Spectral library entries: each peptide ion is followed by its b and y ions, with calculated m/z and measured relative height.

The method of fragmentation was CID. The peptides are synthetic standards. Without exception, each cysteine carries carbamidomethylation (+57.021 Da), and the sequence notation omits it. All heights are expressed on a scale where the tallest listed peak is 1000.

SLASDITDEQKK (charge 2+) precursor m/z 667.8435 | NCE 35
1188.574|75 <b11>
1134.564|348 <y10>
1063.527|369 <y9>
1060.479|52 <b10>
976.495|298 <y8>
932.421|61 <b9>
861.468|352 <y7>
803.378|88 <b8>
748.384|533 <y6>
688.351|23 <b7>
647.336|142 <y5>
624.328|130 <y11++>
594.791|17 <b11++>
587.304|39 <b6>
567.786|1000 <y10++>
532.309|515 <y4>
532.267|515 <y9++>
488.751|61 <y8++>
474.219|120 <b5>
431.237|18 <y7++>
403.266|73 <y3>
374.695|14 <y6++>
359.193|42 <b4>
275.208|42 <y2>
272.160|69 <b3>
201.123|64 <b2>

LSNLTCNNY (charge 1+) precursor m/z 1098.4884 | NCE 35
985.404|53 <y8>
917.415|1000 <b8>
898.372|403 <y7>
803.372|375 <b7>
784.329|257 <y6>
689.329|315 <b6>
671.245|874 <y5>
570.198|575 <y4>
529.298|128 <b5>
428.250|48 <b4>
410.167|74 <y3>
315.166|17 <b3>

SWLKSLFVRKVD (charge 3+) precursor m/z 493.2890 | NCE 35
1204.741|1 <y10>
1091.657|1 <y9>
963.562|67 <y8>
961.551|1 <b8>
876.530|15 <y7>
862.482|11 <b7>
763.446|46 <y6>
715.414|21 <b6>
695.914|39 <y11++>
672.911|107 <b11++>
623.377|118 <b10++>
616.378|60 <y5>
602.874|1000 <y10++>
602.330|12 <b5>
559.329|15 <b9++>
546.332|469 <y9++>
517.309|33 <y4>
515.298|5 <b4>
482.285|204 <y8++>
481.279|32 <b8++>
438.769|21 <y7++>
387.203|98 <b3>
382.227|38 <y6++>
361.208|12 <y3>
358.211|4 <b6++>
308.692|13 <y5++>
301.668|5 <b5++>
274.119|346 <b2>
258.152|4 <b4++>
233.113|176 <y2>
181.108|4 <y3++>

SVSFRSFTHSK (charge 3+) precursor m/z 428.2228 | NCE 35
1009.521|1 <y8>
811.410|1 <b7>
706.352|2 <y6>
664.341|1 <b6>
619.320|1 <y5>
598.315|9 <y10++>
577.309|2 <b5>
568.778|3 <b10++>
548.780|1000 <y9++>
525.262|2 <b9++>
505.264|22 <y8++>
472.251|5 <y4>
421.208|6 <b4>
406.208|10 <b7++>
371.204|3 <y3>
353.680|2 <y6++>
310.164|1 <y5++>
289.158|1 <b5++>
274.140|3 <b3>
236.629|3 <y4++>
234.145|2 <y2>
187.108|60 <b2>
186.106|1 <y3++>
147.113|2 <y1>

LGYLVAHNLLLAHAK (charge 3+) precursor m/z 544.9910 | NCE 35
1278.757|4 <b12>
1207.720|1 <b11>
1094.636|47 <b10>
1087.637|3 <y10>
1016.600|5 <y9>
981.552|146 <b9>
879.541|75 <y8>
868.468|50 <b8>
765.498|46 <y7>
760.441|1000 <y14++>
754.425|25 <b7>
743.930|27 <b14++>
731.930|432 <y13++>
708.411|82 <b13++>
652.414|273 <y6>
650.398|844 <y12++>
639.882|8 <b12++>
617.366|17 <b6>
604.364|44 <b11++>
593.856|421 <y11++>
547.821|1 <b10++>
539.330|501 <y5>
508.804|111 <y9++>
491.279|242 <b9++>
447.260|84 <b4>
440.274|28 <y8++>
434.737|37 <b8++>
426.246|207 <y4>
383.253|13 <y7++>
377.716|6 <b7++>
355.209|53 <y3>
334.176|193 <b3>
326.711|30 <y6++>
270.169|31 <y5++>
218.150|25 <y2>
178.108|2 <y3++>
171.113|38 <b2>

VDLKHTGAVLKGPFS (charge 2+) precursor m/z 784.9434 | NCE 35
1354.784|2 <y13>
1316.769|2 <b13>
1241.700|12 <y12>
1219.716|53 <b12>
1162.694|250 <b11>
1113.605|425 <y11>
1034.599|197 <b10>
976.546|220 <y10>
921.515|157 <b9>
875.499|180 <y9>
822.447|55 <b8>
818.477|38 <y8>
751.410|25 <b7>
747.440|94 <y7>
735.409|29 <y14++>
732.422|358 <b14++>
694.388|97 <b6>
677.896|1000 <y13++>
658.888|32 <b13++>
648.372|167 <y6>
621.354|93 <y12++>
610.362|32 <b12++>
593.341|16 <b5>
581.851|35 <b11++>
557.306|109 <y11++>
535.287|162 <y5>
517.803|22 <b10++>
461.261|7 <b9++>
456.282|25 <b4>
438.253|34 <y9++>
407.193|101 <y4>
376.208|1 <b7++>
374.224|2 <y7++>
350.171|39 <y3>
328.187|18 <b3>
253.118|15 <y2>

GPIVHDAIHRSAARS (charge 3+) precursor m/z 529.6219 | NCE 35
1183.633|1 <b11>
1083.565|1 <y10>
968.538|3 <y9>
940.500|5 <b9>
897.501|1 <y8>
803.441|16 <b8>
784.417|2 <y7>
765.418|4 <y14++>
741.408|10 <b14++>
716.892|238 <y13++>
690.357|12 <b7>
663.357|7 <b13++>
660.350|725 <y12++>
647.358|3 <y6>
627.839|4 <b12++>
619.320|59 <b6>
610.816|1000 <y11++>
592.320|11 <b11++>
548.804|24 <b10++>
542.286|256 <y10++>
504.293|75 <b5>
491.257|34 <y5>
484.773|466 <y9++>
449.254|34 <y8++>
404.225|10 <y4>
402.224|9 <b8++>
392.712|40 <y7++>
367.234|53 <b4>
345.682|1 <b7++>
333.188|4 <y3>
324.183|22 <y6++>
310.164|5 <b6++>
268.166|112 <b3>
262.151|1 <y2>
246.132|1 <y5++>
167.098|1 <y3++>
155.081|24 <b2>

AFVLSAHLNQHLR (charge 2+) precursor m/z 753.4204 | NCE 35
1331.722|318 <b12>
1218.638|91 <b11>
1188.660|224 <y10>
1081.579|179 <b10>
1075.576|530 <y9>
988.544|495 <y8>
953.520|144 <b9>
917.506|773 <y7>
839.477|334 <b8>
780.448|642 <y6>
726.393|1000 <b7>
717.902|346 <y12++>
667.363|688 <y5>
666.365|186 <b12++>
609.823|107 <b11++>
594.833|344 <y10++>
589.334|146 <b6>
553.320|285 <y4>
541.293|54 <b10++>
538.291|247 <y9++>
518.297|60 <b5>
494.775|140 <y8++>
477.264|45 <b9++>
459.257|224 <y7++>
431.265|75 <b4>
425.262|157 <y3>
420.242|62 <b8++>
318.181|159 <b3>
288.203|62 <y2>
219.113|30 <b2>

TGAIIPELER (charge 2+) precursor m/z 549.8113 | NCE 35
997.568|1 <y9>
940.546|15 <y8>
924.504|6 <b9>
869.509|115 <y7>
795.461|7 <b8>
756.425|515 <y6>
682.377|4 <b7>
643.341|1000 <y5>
499.287|3 <y9++>
470.777|25 <y8++>
456.282|568 <b5>
435.258|7 <y7++>
417.246|6 <y3>
378.716|5 <y6++>
343.198|274 <b4>
322.174|7 <y5++>
304.162|9 <y2>
230.114|130 <b3>
175.119|3 <y1>
159.076|16 <b2>